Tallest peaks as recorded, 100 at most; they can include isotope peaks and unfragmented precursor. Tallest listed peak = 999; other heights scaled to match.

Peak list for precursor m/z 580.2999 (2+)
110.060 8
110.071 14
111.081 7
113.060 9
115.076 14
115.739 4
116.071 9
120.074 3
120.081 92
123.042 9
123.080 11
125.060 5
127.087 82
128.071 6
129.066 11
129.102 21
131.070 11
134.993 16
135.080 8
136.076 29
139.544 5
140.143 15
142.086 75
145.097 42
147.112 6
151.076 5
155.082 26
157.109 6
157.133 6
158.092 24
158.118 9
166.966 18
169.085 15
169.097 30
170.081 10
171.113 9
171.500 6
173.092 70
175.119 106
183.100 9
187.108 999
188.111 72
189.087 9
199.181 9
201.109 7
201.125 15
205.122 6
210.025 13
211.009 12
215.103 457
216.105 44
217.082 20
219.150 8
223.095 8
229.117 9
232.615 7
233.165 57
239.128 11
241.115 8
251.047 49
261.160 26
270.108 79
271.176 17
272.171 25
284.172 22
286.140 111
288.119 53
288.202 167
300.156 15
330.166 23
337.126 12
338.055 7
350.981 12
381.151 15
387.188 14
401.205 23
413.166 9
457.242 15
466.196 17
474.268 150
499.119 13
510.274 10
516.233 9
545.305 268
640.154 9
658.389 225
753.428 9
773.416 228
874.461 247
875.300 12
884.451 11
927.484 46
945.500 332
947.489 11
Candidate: DVATDLAGEIR
Confidence in the match: very strong, 99%
Elemental formula: C48H82N14O19; Monoisotopic mass: 1158.5881 Da; Mass error: -2.4 ppm; Matched intensity: 80%; Cleavages seen: 8 of 10; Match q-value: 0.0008; Neutral mass: 1158.585 Da
Peak labels: 129.066 (internal AG), 145.097 (internal AT-CO), 155.082 (internal AT-H2O), 157.109 (y1-H2O), 158.092 (y1-NH3), 171.113 (internal VA), 173.092 (internal AT), 175.119 (y1), 187.108 (a2), 188.111 (a2 isotope), 189.087 (internal TD-CO), 201.125 (internal DL-CO), 215.103 (b2), 216.105 (b2 isotope), 217.082 (internal TD), 229.117 (internal DL), 270.108 (internal ATD-H2O), 271.176 (y2-NH3), 286.140 (b3), 288.119 (internal ATD), 288.202 (y2), 300.156 (internal DLA), 330.166 (internal TDL), 387.188 (b4), 401.205 (internal ATDL), 457.242 (y4-NH3), 474.268 (y4), 545.305 (y5), 658.389 (y6), 773.416 (y7), 874.461 (y8), 927.484 (y9-H2O), 945.500 (y9)

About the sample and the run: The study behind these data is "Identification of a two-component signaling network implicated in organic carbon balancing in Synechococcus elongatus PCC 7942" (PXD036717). Sample from Synechococcus elongatus PCC 7942 = FACHB-805. Experimental condition: strain: PCC 7942; material: cells; genotype: sucrose export strain (CscB-SPS); extract: streptavidin-enriched biotinylated proteins; comparison: ManS-APEX2 bait versus parent strain without fusion. The proteins were cleaved with trypsin. The mass spectrometer used for acquisition was Q Exactive. The software merged each recognised isotope cluster into one peak at charge 1.